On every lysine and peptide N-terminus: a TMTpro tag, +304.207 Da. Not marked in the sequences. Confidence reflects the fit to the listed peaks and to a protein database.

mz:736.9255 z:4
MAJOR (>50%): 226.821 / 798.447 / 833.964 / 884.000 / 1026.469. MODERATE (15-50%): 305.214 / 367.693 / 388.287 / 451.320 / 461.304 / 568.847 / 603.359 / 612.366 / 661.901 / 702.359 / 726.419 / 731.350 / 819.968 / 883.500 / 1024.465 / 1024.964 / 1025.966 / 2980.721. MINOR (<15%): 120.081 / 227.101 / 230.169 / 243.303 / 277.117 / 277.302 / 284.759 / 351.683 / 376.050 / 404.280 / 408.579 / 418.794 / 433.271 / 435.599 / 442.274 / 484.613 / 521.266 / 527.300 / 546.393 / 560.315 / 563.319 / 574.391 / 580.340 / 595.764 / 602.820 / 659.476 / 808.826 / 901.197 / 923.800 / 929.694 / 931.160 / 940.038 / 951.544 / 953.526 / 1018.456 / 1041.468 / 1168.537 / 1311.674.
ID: VKQGDSVESGAVLIKFEEP 99%
Formula: C114[13C]21H221N25[15N]6O40
Calculated mass: 2943.6739 Da
Precursor error: -0.3 ppm
Cleavages seen: 12 of 18
Taxon: Bdellovibrio bacteriovorus
Identified fragments: 120.08 [immonium F] | 227.10 [y2-H2O] | 305.21 [whole tag] | 404.28 [b1] | 418.79 [b2++] | 568.85 [b5++] | 603.36 [b6-H2O++] | 612.37 [b6++] | 659.48 [int(LIK)] | 661.90 [b7++] | 726.42 [b8++] | 798.45 [b10++] | 808.83 [b15+++] | 833.96 [b11++] | 883.50 [b12++] | 884.00 [b12++ 13C] | 940.04 [b13++] | 953.53 [y5]

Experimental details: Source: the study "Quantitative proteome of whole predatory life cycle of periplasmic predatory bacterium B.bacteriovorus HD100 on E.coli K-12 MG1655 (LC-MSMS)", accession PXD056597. The specimen is from Bdellovibrio bacteriovorus HD100. Recorded for this sample: strain: HD100 and K-12 MG1655; material: cell pellet; genotype: wild type; medium: Ca/HEPES buffer. Proteins were subjected to digestion with trypsin. Instrument of acquisition: Orbitrap Fusion Lumos.